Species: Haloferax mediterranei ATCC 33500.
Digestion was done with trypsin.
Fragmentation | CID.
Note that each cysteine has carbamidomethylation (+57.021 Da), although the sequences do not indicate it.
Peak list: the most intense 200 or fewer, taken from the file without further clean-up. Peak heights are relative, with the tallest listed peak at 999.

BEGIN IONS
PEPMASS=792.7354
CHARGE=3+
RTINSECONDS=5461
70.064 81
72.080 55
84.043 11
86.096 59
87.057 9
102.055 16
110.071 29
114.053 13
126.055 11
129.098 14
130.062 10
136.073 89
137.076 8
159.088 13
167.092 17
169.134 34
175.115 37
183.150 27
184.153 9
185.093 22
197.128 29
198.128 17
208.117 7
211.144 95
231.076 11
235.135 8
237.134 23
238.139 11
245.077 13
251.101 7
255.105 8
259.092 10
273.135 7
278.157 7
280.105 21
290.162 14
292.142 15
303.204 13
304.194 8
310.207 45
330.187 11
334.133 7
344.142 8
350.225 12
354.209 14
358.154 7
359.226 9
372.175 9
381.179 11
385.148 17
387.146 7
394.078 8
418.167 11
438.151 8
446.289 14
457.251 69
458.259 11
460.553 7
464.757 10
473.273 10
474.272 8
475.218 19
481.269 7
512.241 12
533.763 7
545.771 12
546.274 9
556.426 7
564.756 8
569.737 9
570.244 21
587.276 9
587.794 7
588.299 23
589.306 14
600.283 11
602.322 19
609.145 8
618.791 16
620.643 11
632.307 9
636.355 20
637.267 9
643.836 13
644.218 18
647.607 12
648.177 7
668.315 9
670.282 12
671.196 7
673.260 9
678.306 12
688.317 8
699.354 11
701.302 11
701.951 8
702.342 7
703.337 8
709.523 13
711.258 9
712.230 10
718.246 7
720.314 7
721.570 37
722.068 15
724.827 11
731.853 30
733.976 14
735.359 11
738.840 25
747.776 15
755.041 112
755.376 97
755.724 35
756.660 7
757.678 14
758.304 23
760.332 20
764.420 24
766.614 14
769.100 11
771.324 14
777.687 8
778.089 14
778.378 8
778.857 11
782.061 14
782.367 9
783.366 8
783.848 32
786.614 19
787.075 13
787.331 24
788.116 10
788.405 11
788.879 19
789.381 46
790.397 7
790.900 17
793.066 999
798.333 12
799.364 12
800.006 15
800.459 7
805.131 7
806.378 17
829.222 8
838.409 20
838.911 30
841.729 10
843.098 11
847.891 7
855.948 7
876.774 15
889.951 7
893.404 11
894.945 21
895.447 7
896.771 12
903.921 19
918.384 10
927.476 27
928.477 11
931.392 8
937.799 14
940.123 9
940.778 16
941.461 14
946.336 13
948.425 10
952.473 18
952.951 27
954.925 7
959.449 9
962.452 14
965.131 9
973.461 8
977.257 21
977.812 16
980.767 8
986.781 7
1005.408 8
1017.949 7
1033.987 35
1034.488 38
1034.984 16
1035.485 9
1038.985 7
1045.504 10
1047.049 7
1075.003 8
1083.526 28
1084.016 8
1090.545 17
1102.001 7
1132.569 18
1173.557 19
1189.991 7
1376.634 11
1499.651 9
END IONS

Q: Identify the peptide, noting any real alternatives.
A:
1) IPVYDLVDEEIYYGHLPANR (0.99)

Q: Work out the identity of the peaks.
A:
mz,ion
457.251,y4
764.420,y7
927.476,y8
1090.545,y9
545.771,y9 2+
602.322,y10 2+
788.879,y13 2+
838.409,y14 2+
894.945,y15 2+
952.473,y16 2+
1033.987,y17 2+
1083.526,y18 2+
755.041,y19 3+
211.144,b2
310.207,b3
473.273,b4
588.299,b5
800.459,b7
1173.557,b10
903.921,b15 2+
1075.003,y18-NH3 2+
183.150,a2
344.142,int VDE
372.175,int EEI
475.218,int PVYD
70.064,imm(P)
72.080,imm(V)
86.096,imm(L/I)
102.055,imm(E)
110.071,imm(H)
136.073,imm(Y)
137.076,imm(Y) 13C
184.153,a2 13C
458.259,y4 13C
546.274,y9 2+ 13C
589.306,b5 13C
755.376,y19 3+ 13C
838.911,y14 2+ 13C
895.447,y15 2+ 13C
928.477,y8 13C
1034.488,y17 2+ 13C
1034.984,y17 2+ 13C2
1035.485,y17 2+ 13C3